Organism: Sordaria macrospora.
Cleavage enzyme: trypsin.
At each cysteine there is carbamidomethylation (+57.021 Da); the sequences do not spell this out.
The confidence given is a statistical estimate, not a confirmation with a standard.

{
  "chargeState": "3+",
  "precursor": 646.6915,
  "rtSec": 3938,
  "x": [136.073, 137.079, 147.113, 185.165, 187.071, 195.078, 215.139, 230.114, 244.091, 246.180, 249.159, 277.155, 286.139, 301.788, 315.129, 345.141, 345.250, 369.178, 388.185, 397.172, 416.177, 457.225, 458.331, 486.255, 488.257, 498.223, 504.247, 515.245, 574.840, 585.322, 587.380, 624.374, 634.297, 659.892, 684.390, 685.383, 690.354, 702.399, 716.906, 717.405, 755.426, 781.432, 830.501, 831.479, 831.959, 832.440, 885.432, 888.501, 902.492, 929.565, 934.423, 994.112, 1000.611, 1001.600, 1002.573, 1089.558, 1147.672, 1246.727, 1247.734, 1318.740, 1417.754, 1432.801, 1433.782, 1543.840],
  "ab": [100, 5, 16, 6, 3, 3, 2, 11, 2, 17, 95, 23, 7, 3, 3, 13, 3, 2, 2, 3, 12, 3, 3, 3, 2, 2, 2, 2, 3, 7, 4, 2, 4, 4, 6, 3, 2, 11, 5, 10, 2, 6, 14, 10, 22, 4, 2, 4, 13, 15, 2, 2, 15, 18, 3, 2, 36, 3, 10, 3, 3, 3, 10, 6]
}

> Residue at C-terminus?
Lysine, written K.

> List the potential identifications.
YLTQDAVFAVKDELVVK
Confidence: 99%
Competing matches: none found

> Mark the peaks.
y(1)+	147.113
y(2)+	246.180
y(3)+	345.250
y(4)+	458.331
y(5)+	587.380
y(6)+	702.399
y(7)+	830.501
y(8)+	929.565
y(9)+	1000.611
y(10)+	1147.672
y(11)+	1246.727
y(13)+	1432.801
y(13)++	716.906
b(2)+	277.155
y(6)-H2O+	684.390
y(6)-NH3+	685.383
y(14)-NH3+	1543.840
b(4)-H2O+	488.257
a(2)+	249.159
DA internal	187.071
LT internal	215.139
TQ internal	230.114
QD internal	244.091
DAV internal	286.139
QDA internal	315.129
TQD internal	345.141
TQDA internal	416.177
KDEL internal	486.255

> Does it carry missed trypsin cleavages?
1 left uncut: after K11.

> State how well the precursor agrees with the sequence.
The mass error is +0.9 ppm, as the calculated m/z is 646.6909.